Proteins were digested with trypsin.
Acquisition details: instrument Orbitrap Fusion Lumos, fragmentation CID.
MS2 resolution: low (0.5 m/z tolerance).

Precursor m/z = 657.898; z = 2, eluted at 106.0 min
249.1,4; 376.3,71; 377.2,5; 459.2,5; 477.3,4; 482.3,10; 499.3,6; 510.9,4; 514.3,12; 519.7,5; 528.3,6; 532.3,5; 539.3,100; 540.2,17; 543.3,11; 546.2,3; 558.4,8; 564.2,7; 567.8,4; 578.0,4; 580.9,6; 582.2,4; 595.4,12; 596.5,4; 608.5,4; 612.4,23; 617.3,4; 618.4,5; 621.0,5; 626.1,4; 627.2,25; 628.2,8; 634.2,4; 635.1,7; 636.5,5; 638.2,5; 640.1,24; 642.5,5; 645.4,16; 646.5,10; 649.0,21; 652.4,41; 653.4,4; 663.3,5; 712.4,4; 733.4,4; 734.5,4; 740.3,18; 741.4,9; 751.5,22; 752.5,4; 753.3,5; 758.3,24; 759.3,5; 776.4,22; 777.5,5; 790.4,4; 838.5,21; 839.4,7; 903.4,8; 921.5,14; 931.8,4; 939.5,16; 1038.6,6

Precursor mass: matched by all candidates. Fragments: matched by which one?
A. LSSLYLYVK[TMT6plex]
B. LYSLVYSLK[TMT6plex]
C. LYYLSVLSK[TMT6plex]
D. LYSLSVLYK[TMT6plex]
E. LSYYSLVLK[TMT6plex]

Option D: LYSLSVLYK[TMT6plex].

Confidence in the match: 99%
What each peak is: 376.3 -> y1 +K[TMT6plex], 539.3 -> y2 +Y, 652.4 -> y3 +L, 751.5 -> y4 +V, 838.5 -> y5 +S, 1038.6 -> y7 +SL, 477.3 -> b4, 564.2 -> b5 +S, 663.3 -> b6 +V, 776.4 -> b7 +L, 939.5 -> b8 +Y, 733.4 -> y4-H2O, 459.2 -> b4-H2O, 546.2 -> b5-H2O, 645.4 -> b6-H2O, 758.3 -> b7-H2O, 921.5 -> b8-H2O, 249.1 -> a2, 649.0 -> p-H2O²⁺, 377.2 -> y1 M+1, 540.2 -> y2 M+1, 653.4 -> y3 M+1, 752.5 -> y4 M+1, 759.3 -> b7-H2O M+1, 777.5 -> b7 M+1, 839.4 -> y5 M+1